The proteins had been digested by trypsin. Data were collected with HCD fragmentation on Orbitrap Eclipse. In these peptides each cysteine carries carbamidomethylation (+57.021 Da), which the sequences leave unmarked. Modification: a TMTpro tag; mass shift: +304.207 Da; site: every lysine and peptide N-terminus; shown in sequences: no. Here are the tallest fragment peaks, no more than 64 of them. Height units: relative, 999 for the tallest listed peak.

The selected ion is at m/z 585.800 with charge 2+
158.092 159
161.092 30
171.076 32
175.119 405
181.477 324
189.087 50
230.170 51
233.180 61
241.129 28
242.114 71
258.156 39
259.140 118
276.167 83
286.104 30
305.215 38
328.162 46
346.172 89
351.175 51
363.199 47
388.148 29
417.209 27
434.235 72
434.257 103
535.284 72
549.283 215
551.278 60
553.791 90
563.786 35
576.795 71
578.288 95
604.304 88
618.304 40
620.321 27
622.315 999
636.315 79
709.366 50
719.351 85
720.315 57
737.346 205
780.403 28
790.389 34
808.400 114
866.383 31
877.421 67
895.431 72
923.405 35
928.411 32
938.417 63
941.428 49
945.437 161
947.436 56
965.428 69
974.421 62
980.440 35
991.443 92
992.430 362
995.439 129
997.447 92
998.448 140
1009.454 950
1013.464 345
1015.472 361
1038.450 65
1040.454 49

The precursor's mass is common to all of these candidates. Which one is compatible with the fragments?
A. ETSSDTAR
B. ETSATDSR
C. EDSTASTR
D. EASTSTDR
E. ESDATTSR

C

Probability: 0.99
Assignments:
m/z 622.315: y6
m/z 175.119: y1
m/z 549.283: b2
m/z 737.346: y7
m/z 158.092: y1-NH3
m/z 259.140: y2-NH3
m/z 808.400: b5
m/z 434.257: b1
m/z 346.172: y3-NH3
m/z 604.304: y6-H2O
m/z 719.351: b4-H2O
m/z 276.167: y2
m/z 636.315: b3
m/z 895.431: b6
m/z 434.235: y4
m/z 535.284: y5
m/z 576.795: prec-H2O++
m/z 877.421: b6-H2O
m/z 720.315: y7-NH3
m/z 189.087: ST internal
m/z 363.199: y3
m/z 618.304: b3-H2O
m/z 258.156: y2-H2O
m/z 305.215: cleaved tag
m/z 790.389: b5-H2O
m/z 171.076: ST-H2O internal
m/z 161.092: ST-CO internal
m/z 780.403: a5
m/z 417.209: y4-NH3